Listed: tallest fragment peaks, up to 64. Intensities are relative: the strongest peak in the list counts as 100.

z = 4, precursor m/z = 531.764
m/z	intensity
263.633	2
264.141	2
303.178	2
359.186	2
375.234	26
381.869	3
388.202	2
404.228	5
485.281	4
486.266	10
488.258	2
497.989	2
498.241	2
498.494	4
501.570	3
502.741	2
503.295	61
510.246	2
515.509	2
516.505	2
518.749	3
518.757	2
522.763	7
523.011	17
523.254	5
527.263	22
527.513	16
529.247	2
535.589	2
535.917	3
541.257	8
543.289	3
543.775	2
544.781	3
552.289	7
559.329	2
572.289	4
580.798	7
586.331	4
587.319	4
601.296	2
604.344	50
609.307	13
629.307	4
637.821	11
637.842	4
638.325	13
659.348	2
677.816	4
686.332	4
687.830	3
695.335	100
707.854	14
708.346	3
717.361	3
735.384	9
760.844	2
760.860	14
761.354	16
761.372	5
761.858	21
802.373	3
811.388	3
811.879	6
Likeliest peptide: QSQRRVYGQGGGDMTQTRV
Probability correct: 99%
Mods: none
Chemical formula: C85H142N32O30S
Matched intensity: 71%
Bonds covered: 9 of 18
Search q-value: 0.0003
Precursor neutral mass: 2123.027 Da
Residues whose order the peaks leave open: Q1-G8, T17-V19
Annotation:
  359.19 y6-H2O++
  375.23 y3
  485.28 y4-H2O
  486.27 y4-NH3
  488.26 b8++
  503.30 y4
  527.26 precursor-H2O++++
  527.51 precursor-NH3++++
  541.26 b15+++
  543.29 b9-H2O++
  543.78 b9-NH3++
  552.29 b9++
  572.29 b10-NH3++
  580.80 b10++
  586.33 y5-H2O
  587.32 y5-NH3
  604.34 y5
  609.31 b11++
  629.31 b12-NH3++
  637.82 b12++
  638.33 b12++ M+1
  686.33 b13-H2O++
  695.34 b13++
  717.36 y6-H2O
  735.38 y6
  760.86 b14++
  802.37 b15-H2O++
  811.39 b15++

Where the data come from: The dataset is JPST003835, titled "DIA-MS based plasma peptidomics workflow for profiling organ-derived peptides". The sample material stems from Mus musculus. The sample: material: muscle; extract: endogenous peptide extract. Keep in mind that nobody digested this sample with a protease before measuring it. The instrument was timsTOF HT.